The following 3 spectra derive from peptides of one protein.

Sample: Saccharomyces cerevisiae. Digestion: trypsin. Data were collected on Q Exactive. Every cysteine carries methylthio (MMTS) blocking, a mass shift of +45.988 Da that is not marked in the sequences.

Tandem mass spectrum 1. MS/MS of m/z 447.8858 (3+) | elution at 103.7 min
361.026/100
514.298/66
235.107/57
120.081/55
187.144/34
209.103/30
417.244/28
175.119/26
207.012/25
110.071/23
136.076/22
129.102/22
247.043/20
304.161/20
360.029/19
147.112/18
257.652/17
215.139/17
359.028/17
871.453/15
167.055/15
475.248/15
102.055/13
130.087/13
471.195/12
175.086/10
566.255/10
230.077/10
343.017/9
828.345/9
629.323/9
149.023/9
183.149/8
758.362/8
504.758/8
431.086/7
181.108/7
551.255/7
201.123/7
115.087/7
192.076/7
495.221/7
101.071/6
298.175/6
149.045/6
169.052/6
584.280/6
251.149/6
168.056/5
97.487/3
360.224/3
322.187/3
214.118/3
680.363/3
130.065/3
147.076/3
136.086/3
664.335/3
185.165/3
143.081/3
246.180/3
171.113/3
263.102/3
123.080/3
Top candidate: DFAHIEDPLER, 99%
Fragment ions: E immonium at 102.055, H immonium at 110.071, F immonium at 120.081, y_1 at 175.119, a_2 at 235.107, y_4++ at 257.652, b_2 at 263.102, y_2 at 304.161, internal AHI at 322.187, y_3 at 417.244, b_4 at 471.195, internal HIED at 495.221, y_8++ at 504.758, y_4 at 514.298, b_5 at 584.280, y_5 at 629.323, y_6 at 758.362, b_7 at 828.345, y_7 at 871.453

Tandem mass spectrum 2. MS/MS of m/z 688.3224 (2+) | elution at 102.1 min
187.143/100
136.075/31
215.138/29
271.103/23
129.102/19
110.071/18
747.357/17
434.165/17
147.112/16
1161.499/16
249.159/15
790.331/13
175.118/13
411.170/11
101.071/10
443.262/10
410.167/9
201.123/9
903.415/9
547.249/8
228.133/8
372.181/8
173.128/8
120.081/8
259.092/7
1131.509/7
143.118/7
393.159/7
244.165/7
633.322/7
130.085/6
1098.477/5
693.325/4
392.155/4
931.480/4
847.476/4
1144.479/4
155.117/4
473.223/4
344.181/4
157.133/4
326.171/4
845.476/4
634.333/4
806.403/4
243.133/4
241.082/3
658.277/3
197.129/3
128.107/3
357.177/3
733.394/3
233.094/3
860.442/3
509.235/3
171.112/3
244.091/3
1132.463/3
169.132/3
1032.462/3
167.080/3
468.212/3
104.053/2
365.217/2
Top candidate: TLEEINELYHD, 99%
Fragment ions: H immonium at 110.071, Y immonium at 136.075, a_2 at 187.143, b_2-H2O at 197.129, b_2 at 215.138, internal IN at 228.133, internal EE-H2O at 241.082, internal LE at 243.133, internal NE at 244.091, internal EE at 259.092, y_2 at 271.103, b_3-H2O at 326.171, b_3 at 344.181, internal EIN at 357.177, y_3 at 434.165, b_4 at 473.223, y_4 at 547.249, y_5-H2O at 658.277, y_6 at 790.331, y_7 at 903.415, y_8 at 1032.462, y_9-NH3 at 1144.479, y_9 at 1161.499

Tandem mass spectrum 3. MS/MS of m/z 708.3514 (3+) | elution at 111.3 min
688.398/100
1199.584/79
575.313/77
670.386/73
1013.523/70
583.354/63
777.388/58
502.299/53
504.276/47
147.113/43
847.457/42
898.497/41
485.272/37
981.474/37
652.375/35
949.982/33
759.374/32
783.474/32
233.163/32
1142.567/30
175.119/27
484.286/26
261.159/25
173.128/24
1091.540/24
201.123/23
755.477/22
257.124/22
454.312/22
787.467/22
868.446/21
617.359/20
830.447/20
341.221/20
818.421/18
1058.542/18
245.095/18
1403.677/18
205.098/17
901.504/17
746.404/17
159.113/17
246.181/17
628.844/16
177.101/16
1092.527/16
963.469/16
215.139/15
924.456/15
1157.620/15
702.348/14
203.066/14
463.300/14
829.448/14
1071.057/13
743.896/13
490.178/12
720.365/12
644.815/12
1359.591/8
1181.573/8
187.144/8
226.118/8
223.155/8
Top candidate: RLALESIDDEGFGW[Dioxidation]QQVK, 90%
Fragment ions: y_1 at 147.113, internal SI-CO at 173.128, internal GF-CO at 177.101, internal SI at 201.123, internal GF at 205.098, y_2 at 246.181, internal QQ at 257.124, b_4 at 454.312, y_4-H2O at 484.286, y_4-NH3 at 485.272, y_4 at 502.299, b_5 at 583.354, b_6-H2O at 652.375, b_6 at 670.386, b_13++ at 702.348, y_5 at 720.365, a_7 at 755.477, y_6 at 777.388, b_7 at 783.474, b_8 at 898.497, y_7 at 924.456, y_8 at 981.474, b_9 at 1013.523, b_10 at 1142.567, b_11-H2O at 1181.573, b_11 at 1199.584, b_13 at 1403.677

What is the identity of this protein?
Inorganic phosphate transporter PHO84 (PHO84, P25297).

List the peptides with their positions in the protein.
DFAHIEDPLER (35-45), RLALESIDDEGFGWQQVK (47-64), TLEEINELYHD (549-559).

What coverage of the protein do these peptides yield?
The sequence coverage is 40 of 587 residues, equal to 7%.